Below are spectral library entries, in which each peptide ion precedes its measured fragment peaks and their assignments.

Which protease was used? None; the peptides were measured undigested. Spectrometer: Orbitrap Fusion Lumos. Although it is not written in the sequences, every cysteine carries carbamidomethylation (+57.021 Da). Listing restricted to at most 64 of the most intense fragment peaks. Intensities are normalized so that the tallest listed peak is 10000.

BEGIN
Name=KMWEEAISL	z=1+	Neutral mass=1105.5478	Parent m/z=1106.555
• m/z: 129.102, h: 2295
• m/z: 155.117, h: 976
• m/z: 159.091, h: 2729, annotation: W immonium
• m/z: 167.117, h: 767
• m/z: 170.059, h: 695
• m/z: 184.143, h: 759
• m/z: 195.112, h: 1059
• m/z: 201.086, h: 1097
• m/z: 213.123, h: 1389
• m/z: 216.101, h: 749
• m/z: 219.133, h: 676, annotation: y(2)
• m/z: 225.104, h: 686
• m/z: 242.131, h: 946
• m/z: 259.091, h: 861
• m/z: 260.141, h: 1113, annotation: b(2)
• m/z: 270.158, h: 919
• m/z: 288.133, h: 862
• m/z: 290.131, h: 2301
• m/z: 299.101, h: 2174
• m/z: 299.152, h: 992
• m/z: 312.117, h: 1006, annotation: internal-EEA-H2O
• m/z: 316.128, h: 5312
• m/z: 318.126, h: 3386
• m/z: 330.128, h: 3860, annotation: internal-EEA
• m/z: 418.224, h: 1000, annotation: a(3)
• m/z: 428.144, h: 1296
• m/z: 428.212, h: 1409
• m/z: 429.196, h: 690
• m/z: 443.212, h: 1174, annotation: internal-EEAI
• m/z: 445.170, h: 6001, annotation: internal-WEE
• m/z: 446.222, h: 2717, annotation: b(3)
• m/z: 447.168, h: 3044, annotation: internal-MWE
• m/z: 488.213, h: 975
• m/z: 499.177, h: 1609
• m/z: 499.264, h: 818
• m/z: 512.231, h: 1146
• m/z: 516.207, h: 6782, annotation: internal-WEEA
• m/z: 517.255, h: 751
• m/z: 547.266, h: 859, annotation: a(4)
• m/z: 557.255, h: 1586, annotation: b(4)-H2O
• m/z: 575.262, h: 2737, annotation: b(4)
• m/z: 576.208, h: 1672, annotation: internal-MWEE
• m/z: 601.292, h: 1145
• m/z: 619.253, h: 887
• m/z: 628.301, h: 1031
• m/z: 629.287, h: 1549
• m/z: 646.297, h: 823
• m/z: 647.246, h: 1891
• m/z: 676.308, h: 1434, annotation: a(5)
• m/z: 686.294, h: 2261, annotation: b(5)-H2O
• m/z: 687.280, h: 685, annotation: b(5)-NH3
• m/z: 699.345, h: 1844
• m/z: 704.305, h: 4346, annotation: b(5)
• m/z: 730.321, h: 1078
• m/z: 747.346, h: 3752, annotation: a(6)
• m/z: 757.329, h: 2844, annotation: b(6)-H2O
• m/z: 775.342, h: 10000, annotation: b(6)
• m/z: 812.426, h: 916
• m/z: 843.404, h: 1378
• m/z: 860.430, h: 4392, annotation: a(7)
• m/z: 870.416, h: 1392, annotation: b(7)-H2O
• m/z: 888.426, h: 5444, annotation: b(7)
• m/z: 975.456, h: 1536, annotation: b(8)
• m/z: 1088.542, h: 740, annotation: precursor-H2O
END
Est. probability: 0.99

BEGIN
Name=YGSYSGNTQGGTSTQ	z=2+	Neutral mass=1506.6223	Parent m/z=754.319
• m/z: 129.102, h: 3064
• m/z: 130.050, h: 4873, annotation: y(1)-NH3
• m/z: 136.075, h: 3591, annotation: Y immonium
• m/z: 147.076, h: 10000, annotation: y(1)
• m/z: 221.091, h: 1516, annotation: b(2)
• m/z: 230.113, h: 1578, annotation: y(2)-H2O
• m/z: 231.097, h: 1095, annotation: y(2)-NH3
• m/z: 248.123, h: 8735, annotation: y(2)
• m/z: 290.113, h: 1851, annotation: b(3)-H2O
• m/z: 299.134, h: 2654
• m/z: 308.123, h: 2825, annotation: b(3)
• m/z: 317.144, h: 1069, annotation: y(3)-H2O
• m/z: 335.154, h: 1630, annotation: y(3)
• m/z: 368.155, h: 752
• m/z: 386.167, h: 1793
• m/z: 425.181, h: 972
• m/z: 443.191, h: 1644, annotation: a(4)
• m/z: 453.175, h: 717, annotation: b(4)-H2O
• m/z: 471.186, h: 848, annotation: b(4)
• m/z: 496.214, h: 723
• m/z: 512.212, h: 784
• m/z: 514.224, h: 1244
• m/z: 532.234, h: 880, annotation: y(6)-H2O
• m/z: 540.207, h: 749, annotation: b(5)-H2O
• m/z: 550.245, h: 1936, annotation: y(6)
• m/z: 608.640, h: 935
• m/z: 612.745, h: 766
• m/z: 660.292, h: 868, annotation: y(7)-H2O
• m/z: 678.304, h: 1967, annotation: y(7)
• m/z: 685.286, h: 959
• m/z: 686.273, h: 771
• m/z: 690.099, h: 934
• m/z: 718.368, h: 767
• m/z: 720.885, h: 750
• m/z: 729.282, h: 1187, annotation: b(7)
• m/z: 733.232, h: 722
• m/z: 735.252, h: 874
• m/z: 767.130, h: 683
• m/z: 767.280, h: 724
• m/z: 774.968, h: 743
• m/z: 786.481, h: 960
• m/z: 789.904, h: 1040
• m/z: 812.319, h: 1234, annotation: b(8)-H2O
• m/z: 813.305, h: 853, annotation: b(8)-NH3
• m/z: 816.401, h: 804
• m/z: 830.327, h: 882, annotation: b(8)
• m/z: 849.670, h: 833
• m/z: 861.798, h: 712
• m/z: 863.116, h: 965
• m/z: 877.218, h: 718
• m/z: 923.346, h: 922
• m/z: 940.379, h: 1715, annotation: b(9)-H2O
• m/z: 941.369, h: 824, annotation: b(9)-NH3
• m/z: 958.387, h: 1315, annotation: b(9)
• m/z: 1037.415, h: 797
• m/z: 1072.422, h: 933, annotation: b(11)
• m/z: 1138.445, h: 1163
• m/z: 1155.464, h: 2253, annotation: b(12)-H2O
• m/z: 1173.475, h: 1410, annotation: b(12)
• m/z: 1207.471, h: 980
• m/z: 1225.476, h: 1328
• m/z: 1242.497, h: 2189, annotation: b(13)-H2O
• m/z: 1326.530, h: 989
• m/z: 1343.540, h: 984, annotation: b(14)-H2O
END
Est. probability: 0.99